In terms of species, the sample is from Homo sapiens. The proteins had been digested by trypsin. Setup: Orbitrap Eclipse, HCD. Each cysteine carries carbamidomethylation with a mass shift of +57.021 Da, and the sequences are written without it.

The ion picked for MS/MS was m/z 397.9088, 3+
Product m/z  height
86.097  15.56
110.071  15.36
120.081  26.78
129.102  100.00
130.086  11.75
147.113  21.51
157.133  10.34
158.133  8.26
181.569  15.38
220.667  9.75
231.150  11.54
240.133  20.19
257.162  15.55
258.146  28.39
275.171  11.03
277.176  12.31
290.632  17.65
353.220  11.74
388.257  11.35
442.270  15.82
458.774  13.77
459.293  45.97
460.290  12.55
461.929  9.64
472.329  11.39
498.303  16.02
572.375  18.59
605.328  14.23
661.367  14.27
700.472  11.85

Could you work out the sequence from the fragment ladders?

Converting the precursor at m/z 397.9088 (3+) to neutral mass gives 1190.705 Da.

Starting from water plus a proton (19.018), the y series reads from the C-terminus:
y1 147.113: +128.095 = K
y2 275.171: +128.058 = Q
y3 388.257: +113.086 = L/I
y4 459.293: +71.036 = A
y5 572.375: +113.082 = L/I
y6 700.472: +128.097 = K
Gap from the last y ion to MH+: 491.24 = residues left unassigned

From these steps alone: (491.24 Da)KLALQK. Read L as L or I.

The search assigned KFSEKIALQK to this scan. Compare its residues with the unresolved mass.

491.24: KFSE, 491.238 by calculation
Total: 1190.702 Da calculated, 1190.705 Da from the precursor.

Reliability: 99%
Explained peaks: 86.097 Imm-L/I; 120.081 Imm-F; 129.102 y1-H2O; 130.086 y1-NH3; 147.113 y1; 257.162 y2-H2O; 258.146 y2-NH3; 275.171 y2; 277.176 y7+++; 388.257 y3; 442.270 y4-NH3; 458.774 y8++; 459.293 y4; 572.375 y5; 700.472 y6